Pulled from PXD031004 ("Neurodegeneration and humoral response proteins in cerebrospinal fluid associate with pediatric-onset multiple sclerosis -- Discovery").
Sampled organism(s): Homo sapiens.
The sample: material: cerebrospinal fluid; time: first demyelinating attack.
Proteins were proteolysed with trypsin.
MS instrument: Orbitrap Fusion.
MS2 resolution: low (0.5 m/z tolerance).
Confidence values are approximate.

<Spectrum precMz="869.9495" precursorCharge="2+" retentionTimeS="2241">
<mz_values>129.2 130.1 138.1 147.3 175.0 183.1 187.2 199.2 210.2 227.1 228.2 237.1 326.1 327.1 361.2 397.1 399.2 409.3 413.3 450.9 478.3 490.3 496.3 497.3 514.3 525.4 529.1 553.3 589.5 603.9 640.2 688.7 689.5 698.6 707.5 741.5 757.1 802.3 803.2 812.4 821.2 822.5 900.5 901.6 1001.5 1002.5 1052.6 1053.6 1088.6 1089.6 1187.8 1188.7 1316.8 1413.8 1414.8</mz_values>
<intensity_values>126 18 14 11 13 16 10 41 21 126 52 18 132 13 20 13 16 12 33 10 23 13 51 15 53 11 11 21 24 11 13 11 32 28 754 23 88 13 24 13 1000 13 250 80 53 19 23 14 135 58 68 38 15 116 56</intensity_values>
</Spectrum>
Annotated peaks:
- b3, 326.1
- y14-H2O++, 698.6
- y14++, 707.5
- y6, 757.1
- y9-H2O, 1052.6
- y14, 1413.8
- y14 M+1, 1414.8
Best match: MPPATGGGLAESELRPR (90%)
Modifications: none
Formula: C73H123N23O24S
Theoretical neutral mass: 1737.8832 Da
Precursor error: +0.7 ppm
Backbone bonds with an ion: 2 of 16
Organism: Homo sapiens
Measured neutral mass: 1737.884 Da
Order not shown by the fragments: M1-P3, A4-E11, S12-R17